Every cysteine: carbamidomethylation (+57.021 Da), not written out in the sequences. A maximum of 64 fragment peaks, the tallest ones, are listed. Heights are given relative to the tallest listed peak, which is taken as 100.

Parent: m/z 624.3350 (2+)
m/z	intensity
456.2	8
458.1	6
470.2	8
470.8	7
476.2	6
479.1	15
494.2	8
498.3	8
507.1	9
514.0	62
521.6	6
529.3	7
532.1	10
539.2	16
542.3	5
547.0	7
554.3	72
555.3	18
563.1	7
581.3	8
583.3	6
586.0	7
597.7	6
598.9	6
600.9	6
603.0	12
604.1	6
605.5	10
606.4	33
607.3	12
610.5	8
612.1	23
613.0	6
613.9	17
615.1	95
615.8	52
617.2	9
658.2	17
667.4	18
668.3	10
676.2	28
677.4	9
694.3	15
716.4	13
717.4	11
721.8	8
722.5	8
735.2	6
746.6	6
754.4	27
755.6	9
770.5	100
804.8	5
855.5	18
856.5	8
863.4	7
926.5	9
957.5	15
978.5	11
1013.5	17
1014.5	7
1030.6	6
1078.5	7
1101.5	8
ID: SFSATSIPNPVK (prob. 99%)
PTMs: none
Calculated monoisotopic mass: 1246.6558 Da
Explained intensity: 39%
Bond coverage: 7 of 11
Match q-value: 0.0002
Explained peaks: y5 (554.3), y6 +I (667.4), y7 +S (754.4), y8 +T (855.5), y9 +A (926.5), y10 +S (1013.5), b5 (494.2), b6 +S (581.3), b7 +I (694.3), b11 (1101.5), b5-H2O (476.2), b6-H2O (563.1), b7-H2O (676.2), parent-H2O++ (615.1), y5 13C (555.3), y6 13C (668.3), b7-H2O 13C (677.4), y7 13C (755.6), y8 13C (856.5), y10 13C (1014.5)

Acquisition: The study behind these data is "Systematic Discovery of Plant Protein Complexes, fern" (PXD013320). Origin (species): Ceratopteris richardii. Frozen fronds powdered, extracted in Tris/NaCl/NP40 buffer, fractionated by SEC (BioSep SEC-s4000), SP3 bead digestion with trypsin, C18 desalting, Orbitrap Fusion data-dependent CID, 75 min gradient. Sample conditions: run type: fraction series; material: frond extract; extract: native extract, size exclusion chromatography. Protease: trypsin. Which instrument? Orbitrap Fusion. Fragment tolerance: 0.5 m/z.